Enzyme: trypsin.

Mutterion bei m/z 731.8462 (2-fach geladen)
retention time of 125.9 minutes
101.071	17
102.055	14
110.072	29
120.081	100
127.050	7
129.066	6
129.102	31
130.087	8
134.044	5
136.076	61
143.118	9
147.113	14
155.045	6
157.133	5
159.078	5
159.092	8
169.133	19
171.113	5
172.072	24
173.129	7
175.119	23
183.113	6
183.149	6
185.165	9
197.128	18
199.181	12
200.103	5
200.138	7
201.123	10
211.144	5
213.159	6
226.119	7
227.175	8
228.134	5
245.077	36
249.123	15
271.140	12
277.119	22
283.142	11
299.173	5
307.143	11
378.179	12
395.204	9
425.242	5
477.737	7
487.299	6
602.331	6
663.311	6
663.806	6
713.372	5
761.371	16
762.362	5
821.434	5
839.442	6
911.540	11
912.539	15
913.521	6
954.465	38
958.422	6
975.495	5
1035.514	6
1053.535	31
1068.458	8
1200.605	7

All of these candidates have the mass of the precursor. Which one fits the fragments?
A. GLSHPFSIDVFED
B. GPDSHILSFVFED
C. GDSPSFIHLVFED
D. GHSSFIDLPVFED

Candidate A: GLSHPFSIDVFED. Counting the matched b and y ions gives 8 for A, 5 for B, 5 for C and 5 for D.

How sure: 99%
Ion assignments: 134.044 -> y1 | 171.113 -> b2 | 395.204 -> b4 | 839.442 -> b8 | 954.465 -> b9 | 477.737 -> b9^2+ | 1053.535 -> b10 | 1200.605 -> b11 | 245.077 -> y2-18 | 821.434 -> b8-18 | 143.118 -> a2 | 102.055 -> Imm-E | 110.072 -> Imm-H | 120.081 -> Imm-F